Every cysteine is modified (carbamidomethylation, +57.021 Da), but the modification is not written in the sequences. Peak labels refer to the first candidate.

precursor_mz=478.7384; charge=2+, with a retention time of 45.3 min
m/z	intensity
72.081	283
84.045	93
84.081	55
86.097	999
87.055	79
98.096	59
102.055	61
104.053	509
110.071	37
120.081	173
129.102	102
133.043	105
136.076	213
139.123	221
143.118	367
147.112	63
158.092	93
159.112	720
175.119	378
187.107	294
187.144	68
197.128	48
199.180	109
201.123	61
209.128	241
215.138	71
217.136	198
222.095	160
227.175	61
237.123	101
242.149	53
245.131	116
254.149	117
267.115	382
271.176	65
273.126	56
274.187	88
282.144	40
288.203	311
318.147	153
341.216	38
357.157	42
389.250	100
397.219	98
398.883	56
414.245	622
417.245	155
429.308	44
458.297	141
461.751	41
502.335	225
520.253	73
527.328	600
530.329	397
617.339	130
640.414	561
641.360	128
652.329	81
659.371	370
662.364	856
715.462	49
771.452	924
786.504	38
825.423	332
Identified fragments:
- y1, 175.119
- y2, 288.203
- y3, 389.250
- y4, 502.335
- y5, 662.364
- y6, 825.423
- y1-NH3, 158.092
- y2-NH3, 271.176
- a2, 267.115
- imm(L/I), 86.097
- imm(M), 104.053
- imm(C(cam)), 133.043
- imm(Y), 136.076
Sequence: MYCLTIR (prob. 99%)
Error: +0.3 ppm | Backbone bonds with an ion: 6 of 6 | Protein: AP-2 complex subunit alpha (A0A3Q0KHN0) | Location: 925-931 | Taxon: Schistosoma mansoni | Order not fixed by the main ion series: none

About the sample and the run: Organism(s): Schistosoma mansoni. Experimental condition: material: esophageal fragment of adult worm; time: adult, 45 days after mouse infection. Enzymatic digestion was performed using trypsin. What were the spectra measured on? Q Exactive HF.